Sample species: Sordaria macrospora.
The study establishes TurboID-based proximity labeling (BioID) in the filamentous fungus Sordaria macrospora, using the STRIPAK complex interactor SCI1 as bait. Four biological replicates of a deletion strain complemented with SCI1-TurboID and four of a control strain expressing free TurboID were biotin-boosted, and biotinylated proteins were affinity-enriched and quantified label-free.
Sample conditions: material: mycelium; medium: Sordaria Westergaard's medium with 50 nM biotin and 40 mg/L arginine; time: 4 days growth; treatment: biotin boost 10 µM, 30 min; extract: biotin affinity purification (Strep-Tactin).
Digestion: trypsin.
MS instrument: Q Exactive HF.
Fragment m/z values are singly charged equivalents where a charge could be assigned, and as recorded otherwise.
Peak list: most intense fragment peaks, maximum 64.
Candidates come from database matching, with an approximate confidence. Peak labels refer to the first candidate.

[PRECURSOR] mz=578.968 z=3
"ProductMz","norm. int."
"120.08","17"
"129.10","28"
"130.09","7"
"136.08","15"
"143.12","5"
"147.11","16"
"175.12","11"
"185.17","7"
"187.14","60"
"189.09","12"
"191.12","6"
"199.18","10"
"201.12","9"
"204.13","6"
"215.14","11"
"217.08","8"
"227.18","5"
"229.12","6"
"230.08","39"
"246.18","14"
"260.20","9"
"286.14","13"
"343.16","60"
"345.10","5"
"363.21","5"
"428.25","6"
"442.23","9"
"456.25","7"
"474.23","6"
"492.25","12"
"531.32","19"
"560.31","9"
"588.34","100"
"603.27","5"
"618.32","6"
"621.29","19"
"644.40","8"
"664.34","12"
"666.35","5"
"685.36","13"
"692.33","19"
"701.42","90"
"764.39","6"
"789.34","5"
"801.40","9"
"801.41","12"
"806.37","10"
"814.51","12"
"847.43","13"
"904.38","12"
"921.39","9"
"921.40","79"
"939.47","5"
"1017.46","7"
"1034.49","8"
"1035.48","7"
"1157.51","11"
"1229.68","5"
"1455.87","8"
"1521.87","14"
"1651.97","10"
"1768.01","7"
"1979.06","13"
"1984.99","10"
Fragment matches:
588.34	y5
701.42	y6
921.40	b8
343.16	internal NDL
230.08	internal ND
129.10	y1-H2O
621.29	b5
692.33	b6
531.32	y4
147.11	y1
136.08	Y immonium
246.18	y2
286.14	internal D[Carbamidomethyl]I
904.38	b8-NH3
492.25	b4
814.51	y7
199.18	internal LL-CO
806.37	b7
201.12	internal DL-CO
442.23	internal GD[Carbamidomethyl]IV
1034.49	b9
456.25	internal NDLL
130.09	y1-NH3
1017.46	b9-NH3
474.23	b4-H2O
229.12	internal DL
227.18	internal LL
789.34	b7-NH3
363.21	b3
Candidate: KAYEEANDLLGD[Carbamidomethyl]IVK
How sure: moderate, 75%
Lower-ranked matches: other (very weak, 25%)
Observed mass: 1733.882 Da